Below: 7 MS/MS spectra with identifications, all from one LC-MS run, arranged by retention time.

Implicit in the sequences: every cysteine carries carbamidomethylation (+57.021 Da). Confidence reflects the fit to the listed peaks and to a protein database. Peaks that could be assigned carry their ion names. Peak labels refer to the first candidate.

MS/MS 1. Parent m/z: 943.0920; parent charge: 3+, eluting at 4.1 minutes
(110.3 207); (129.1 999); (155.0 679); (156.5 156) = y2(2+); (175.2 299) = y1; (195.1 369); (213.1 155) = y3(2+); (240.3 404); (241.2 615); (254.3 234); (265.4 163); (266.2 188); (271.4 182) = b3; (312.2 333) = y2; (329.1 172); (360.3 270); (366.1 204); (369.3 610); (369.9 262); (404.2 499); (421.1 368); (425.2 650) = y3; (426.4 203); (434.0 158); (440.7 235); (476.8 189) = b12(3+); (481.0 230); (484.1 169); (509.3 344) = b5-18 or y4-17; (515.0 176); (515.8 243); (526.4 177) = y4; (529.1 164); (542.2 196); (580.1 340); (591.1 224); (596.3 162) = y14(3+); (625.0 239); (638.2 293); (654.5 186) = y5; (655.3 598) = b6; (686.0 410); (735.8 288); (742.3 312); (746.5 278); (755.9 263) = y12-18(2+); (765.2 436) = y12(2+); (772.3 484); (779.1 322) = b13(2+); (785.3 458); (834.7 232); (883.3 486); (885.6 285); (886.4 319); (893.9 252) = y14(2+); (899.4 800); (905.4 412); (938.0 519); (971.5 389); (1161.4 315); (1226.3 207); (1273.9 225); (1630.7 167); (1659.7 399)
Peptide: KAAQQQEEQEEKEEEDDEQTLHR - 0.90

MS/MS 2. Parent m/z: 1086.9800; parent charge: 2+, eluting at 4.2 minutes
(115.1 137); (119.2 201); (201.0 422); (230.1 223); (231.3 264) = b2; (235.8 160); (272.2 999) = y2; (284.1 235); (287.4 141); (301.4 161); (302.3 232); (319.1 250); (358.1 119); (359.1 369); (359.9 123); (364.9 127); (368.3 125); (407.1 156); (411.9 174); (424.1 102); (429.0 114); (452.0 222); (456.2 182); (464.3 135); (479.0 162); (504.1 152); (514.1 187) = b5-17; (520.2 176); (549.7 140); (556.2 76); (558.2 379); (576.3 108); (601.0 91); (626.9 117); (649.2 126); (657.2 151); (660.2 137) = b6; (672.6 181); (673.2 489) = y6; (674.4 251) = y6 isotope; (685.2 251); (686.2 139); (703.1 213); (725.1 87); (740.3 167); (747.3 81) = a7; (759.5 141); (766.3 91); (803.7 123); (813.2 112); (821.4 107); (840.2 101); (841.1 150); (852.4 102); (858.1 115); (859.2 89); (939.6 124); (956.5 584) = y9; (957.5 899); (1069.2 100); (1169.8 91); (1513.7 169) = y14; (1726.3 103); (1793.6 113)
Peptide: TETQAEDTEPDPGESKGEPR - 0.90

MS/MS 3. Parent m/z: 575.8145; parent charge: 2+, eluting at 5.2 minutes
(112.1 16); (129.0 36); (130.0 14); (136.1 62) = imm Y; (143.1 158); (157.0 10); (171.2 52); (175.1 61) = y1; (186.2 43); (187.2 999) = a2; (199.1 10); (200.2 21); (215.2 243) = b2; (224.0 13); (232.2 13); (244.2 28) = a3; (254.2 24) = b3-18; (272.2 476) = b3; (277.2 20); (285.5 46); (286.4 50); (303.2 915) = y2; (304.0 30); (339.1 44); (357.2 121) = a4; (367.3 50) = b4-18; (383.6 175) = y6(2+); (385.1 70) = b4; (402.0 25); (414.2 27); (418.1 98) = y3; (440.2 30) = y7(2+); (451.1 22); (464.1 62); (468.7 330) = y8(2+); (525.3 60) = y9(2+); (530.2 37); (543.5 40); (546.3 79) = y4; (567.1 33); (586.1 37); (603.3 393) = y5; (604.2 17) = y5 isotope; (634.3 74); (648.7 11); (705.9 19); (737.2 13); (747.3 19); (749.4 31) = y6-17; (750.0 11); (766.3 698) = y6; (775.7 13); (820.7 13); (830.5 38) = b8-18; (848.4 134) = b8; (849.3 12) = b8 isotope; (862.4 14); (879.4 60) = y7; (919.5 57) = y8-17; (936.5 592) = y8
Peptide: TLGLYGKDQR - 0.99

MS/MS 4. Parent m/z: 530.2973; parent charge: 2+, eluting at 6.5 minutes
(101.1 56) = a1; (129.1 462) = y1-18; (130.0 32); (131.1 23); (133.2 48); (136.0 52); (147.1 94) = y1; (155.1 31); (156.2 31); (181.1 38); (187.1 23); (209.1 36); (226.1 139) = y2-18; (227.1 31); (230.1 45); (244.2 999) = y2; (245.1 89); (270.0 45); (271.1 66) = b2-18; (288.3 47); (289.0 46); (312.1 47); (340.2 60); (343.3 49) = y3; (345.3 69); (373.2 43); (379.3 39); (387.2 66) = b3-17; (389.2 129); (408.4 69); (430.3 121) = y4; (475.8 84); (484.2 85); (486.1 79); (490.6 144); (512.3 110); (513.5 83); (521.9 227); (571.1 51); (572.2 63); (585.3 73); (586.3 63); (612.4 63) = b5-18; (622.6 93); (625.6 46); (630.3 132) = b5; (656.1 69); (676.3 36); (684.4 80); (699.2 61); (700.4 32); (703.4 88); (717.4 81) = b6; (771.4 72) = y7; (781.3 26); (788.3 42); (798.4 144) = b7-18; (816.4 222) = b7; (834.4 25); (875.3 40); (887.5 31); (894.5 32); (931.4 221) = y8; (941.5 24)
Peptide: KCDLISVPK - 0.99

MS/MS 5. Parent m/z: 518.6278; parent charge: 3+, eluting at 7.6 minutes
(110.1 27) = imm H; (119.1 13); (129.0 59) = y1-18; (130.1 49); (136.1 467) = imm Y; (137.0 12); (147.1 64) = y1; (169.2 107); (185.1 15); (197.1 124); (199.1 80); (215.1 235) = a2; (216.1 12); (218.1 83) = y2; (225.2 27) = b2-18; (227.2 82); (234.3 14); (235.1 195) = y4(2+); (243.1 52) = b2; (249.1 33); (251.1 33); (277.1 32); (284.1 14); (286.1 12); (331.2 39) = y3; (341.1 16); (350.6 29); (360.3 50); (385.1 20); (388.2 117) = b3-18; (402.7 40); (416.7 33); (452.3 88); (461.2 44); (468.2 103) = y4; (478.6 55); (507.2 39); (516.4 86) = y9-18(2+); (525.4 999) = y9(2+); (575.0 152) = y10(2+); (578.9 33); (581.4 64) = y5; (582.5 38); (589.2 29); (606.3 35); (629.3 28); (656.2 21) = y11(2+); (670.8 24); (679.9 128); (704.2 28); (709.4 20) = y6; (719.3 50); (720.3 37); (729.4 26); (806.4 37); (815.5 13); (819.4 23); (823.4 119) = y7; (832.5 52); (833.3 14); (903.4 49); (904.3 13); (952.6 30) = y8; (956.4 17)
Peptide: ELYVPENKLHLAK - 0.99

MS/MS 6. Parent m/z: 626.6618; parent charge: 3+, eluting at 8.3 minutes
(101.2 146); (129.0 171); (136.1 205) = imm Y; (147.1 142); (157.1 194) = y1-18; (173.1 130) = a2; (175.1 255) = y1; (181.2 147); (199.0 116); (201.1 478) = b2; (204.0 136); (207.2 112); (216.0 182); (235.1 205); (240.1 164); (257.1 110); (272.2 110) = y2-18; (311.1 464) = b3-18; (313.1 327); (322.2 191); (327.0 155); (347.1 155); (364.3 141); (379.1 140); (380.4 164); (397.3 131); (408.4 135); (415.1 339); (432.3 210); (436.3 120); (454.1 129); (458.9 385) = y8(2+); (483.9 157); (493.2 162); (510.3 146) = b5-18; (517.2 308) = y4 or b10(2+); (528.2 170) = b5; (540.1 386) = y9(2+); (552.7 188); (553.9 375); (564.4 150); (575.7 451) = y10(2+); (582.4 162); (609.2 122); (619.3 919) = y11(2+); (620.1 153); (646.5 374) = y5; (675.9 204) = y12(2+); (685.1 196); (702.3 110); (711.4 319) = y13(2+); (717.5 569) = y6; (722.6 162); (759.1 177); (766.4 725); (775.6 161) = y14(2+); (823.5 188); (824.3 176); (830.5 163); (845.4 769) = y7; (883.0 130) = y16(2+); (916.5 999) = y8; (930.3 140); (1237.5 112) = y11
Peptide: ISQQALSAYAQAEKVDR - 0.99

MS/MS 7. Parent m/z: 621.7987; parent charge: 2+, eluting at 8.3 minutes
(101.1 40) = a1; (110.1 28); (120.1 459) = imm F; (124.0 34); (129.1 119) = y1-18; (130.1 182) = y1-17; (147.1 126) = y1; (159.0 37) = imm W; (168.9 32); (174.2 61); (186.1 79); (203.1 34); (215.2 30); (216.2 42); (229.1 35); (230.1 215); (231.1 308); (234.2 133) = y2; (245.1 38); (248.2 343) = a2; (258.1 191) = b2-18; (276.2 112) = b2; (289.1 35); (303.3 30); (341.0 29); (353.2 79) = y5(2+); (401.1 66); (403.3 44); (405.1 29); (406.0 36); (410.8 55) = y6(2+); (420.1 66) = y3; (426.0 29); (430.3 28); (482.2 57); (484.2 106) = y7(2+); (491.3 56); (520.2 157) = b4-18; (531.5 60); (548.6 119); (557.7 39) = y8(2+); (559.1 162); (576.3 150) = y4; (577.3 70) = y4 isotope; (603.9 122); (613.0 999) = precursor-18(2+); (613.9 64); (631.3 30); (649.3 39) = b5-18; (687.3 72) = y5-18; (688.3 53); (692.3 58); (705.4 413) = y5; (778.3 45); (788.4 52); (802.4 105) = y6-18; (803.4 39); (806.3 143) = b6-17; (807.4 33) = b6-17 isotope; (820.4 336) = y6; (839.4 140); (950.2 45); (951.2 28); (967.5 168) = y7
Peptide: QFFDERWSK - 0.99

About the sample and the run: Proteins were subjected to digestion with trypsin. Which instrument? Orbitrap Fusion Lumos. Fragments were measured at unit resolution, so match them within 0.5 m/z.